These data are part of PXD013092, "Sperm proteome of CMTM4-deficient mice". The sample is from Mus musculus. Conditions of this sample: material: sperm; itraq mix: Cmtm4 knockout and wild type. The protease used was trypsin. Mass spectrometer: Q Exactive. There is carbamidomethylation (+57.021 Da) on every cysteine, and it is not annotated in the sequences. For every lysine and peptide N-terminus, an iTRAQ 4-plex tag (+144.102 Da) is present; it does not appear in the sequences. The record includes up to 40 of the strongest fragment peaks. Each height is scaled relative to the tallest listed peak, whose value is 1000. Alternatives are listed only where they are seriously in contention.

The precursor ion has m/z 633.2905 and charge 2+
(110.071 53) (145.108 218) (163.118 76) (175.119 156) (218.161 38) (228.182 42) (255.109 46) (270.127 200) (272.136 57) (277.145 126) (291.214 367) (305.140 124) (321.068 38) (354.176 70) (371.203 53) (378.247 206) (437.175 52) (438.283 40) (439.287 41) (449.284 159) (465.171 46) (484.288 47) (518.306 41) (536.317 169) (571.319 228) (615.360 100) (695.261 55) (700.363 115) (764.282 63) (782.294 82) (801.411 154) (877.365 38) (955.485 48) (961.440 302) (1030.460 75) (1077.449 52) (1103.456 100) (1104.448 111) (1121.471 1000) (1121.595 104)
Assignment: CCTESLVN[-17.0265]R (favoured)
Peak annotations: 145.11 is intact tag; 175.12 is y1; 255.11 is y2-NH3; 272.14 is y2; 277.15 is a1; 305.14 is b1; 354.18 is y3-NH3; 371.20 is y3; 437.18 is a2; 465.17 is b2; 484.29 is y4; 571.32 is y5; 695.26 is b4; 700.36 is y6; 764.28 is b5-H2O; 782.29 is b5; 801.41 is y7; 877.37 is b6-H2O; 961.44 is y8